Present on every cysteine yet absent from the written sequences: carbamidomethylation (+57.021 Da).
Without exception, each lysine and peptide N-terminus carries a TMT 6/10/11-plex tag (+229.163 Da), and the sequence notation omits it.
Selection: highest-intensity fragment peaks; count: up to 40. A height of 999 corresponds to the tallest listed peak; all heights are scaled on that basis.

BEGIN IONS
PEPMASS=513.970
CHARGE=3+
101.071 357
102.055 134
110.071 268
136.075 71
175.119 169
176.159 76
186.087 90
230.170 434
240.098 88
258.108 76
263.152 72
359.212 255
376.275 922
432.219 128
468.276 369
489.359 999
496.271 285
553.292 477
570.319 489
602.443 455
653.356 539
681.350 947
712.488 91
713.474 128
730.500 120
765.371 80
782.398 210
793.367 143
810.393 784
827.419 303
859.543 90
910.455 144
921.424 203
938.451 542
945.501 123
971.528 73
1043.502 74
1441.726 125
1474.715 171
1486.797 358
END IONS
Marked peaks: 376.28 = y1 +K; 489.36 = y2 +L; 602.44 = y3 +L; 730.50 = y4 +Q; 859.54 = y5 +E; 359.21 = b1 +E; 496.27 = b2 +H; 553.29 = b3 +G; 681.35 = b4 +Q; 810.39 = b5 +E; 938.45 = b6 +Q; 712.49 = y4-H2O; 713.47 = y4-NH3; 793.37 = b5-NH3; 921.42 = b6-NH3; 468.28 = a2; 653.36 = a4; 782.40 = a5; 910.46 = a6; 186.09 = int. GQ; 240.10 = int. QE-H2O; 258.11 = int. QE; 101.07 = imm. Q; 102.06 = imm. E; 110.07 = imm. H; 230.17 = intact tag
Top hit: EHGQEQLLK
Probability: 99%
Formula: C62[13C]8H116N16[15N]2O20
Backbone bonds with an ion: 8 of 8
Source protein: UDP-N-acetylglucosamine diphosphorylase (NEMVEDRAFT_v1g85624, A7RL26)
Residues: 12-20
Organism: Nematostella vectensis
Measured neutral mass: 1538.888 Da

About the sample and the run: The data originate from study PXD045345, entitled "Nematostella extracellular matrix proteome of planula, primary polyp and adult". The sample originates from Nematostella vectensis. Proteolysis was carried out with trypsin. Mass spectrometer used: Q Exactive.